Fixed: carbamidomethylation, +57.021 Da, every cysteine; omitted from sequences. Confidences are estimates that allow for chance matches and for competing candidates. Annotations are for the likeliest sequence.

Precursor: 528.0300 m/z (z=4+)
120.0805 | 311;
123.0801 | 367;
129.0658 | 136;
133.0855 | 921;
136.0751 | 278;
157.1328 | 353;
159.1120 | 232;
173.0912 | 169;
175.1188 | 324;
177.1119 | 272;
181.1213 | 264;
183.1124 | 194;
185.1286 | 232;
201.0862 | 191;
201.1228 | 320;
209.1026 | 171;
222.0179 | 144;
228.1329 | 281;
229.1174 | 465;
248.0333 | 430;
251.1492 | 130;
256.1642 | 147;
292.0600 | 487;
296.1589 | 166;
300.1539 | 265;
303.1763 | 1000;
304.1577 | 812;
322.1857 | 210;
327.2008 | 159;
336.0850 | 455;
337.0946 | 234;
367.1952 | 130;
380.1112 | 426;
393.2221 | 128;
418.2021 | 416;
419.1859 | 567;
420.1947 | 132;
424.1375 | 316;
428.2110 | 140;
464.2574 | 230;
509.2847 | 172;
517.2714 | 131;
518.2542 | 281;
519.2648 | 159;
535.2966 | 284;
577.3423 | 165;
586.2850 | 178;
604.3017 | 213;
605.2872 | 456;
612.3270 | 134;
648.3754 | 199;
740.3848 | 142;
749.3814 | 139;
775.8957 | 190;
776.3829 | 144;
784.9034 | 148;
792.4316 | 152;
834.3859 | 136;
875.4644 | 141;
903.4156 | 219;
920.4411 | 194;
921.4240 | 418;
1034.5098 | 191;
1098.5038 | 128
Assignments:
129.0658	b2
175.1188	y1
228.1329	b3
256.1642	ALA internal
300.1539	AVE internal
304.1577	y2
322.1857	LAH internal
327.2008	ALAA internal
393.2221	ALAH internal
419.1859	y3
428.2110	b5
518.2542	y4
586.2850	y11 2+
605.2872	y5
612.3270	b7
740.3848	y15-H2O 2+
749.3814	y15 2+
775.8957	y16-H2O 2+
776.3829	y16-NH3 2+
784.9034	y16 2+
834.3859	y8
903.4156	y9-H2O
921.4240	y9
1034.5098	y10
Assignment: GAVEALAAALAHISGATSVDQ(+0.98)R (confidence 90%)
PTMs: deamidation on Q21; Elemental formula: C89H149N27O32; Calculated monoisotopic mass: 2108.0862 Da; Precursor error: +2.2 ppm; Share of listed intensity explained: 34%; From protein: Nucleolar RNA helicase 2 (DDX21, Q9NR30); Protein positions: 606-627; Protein's organism: Homo sapiens

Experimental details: The biological source of the sample is Homo sapiens. Recorded for this sample: run type: fraction series; strain: HEK293; material: cells; dose: 1 mg peptide; fraction: 03. The peptides result from digestion with trypsin. The peptide ions were fragmented by HCD.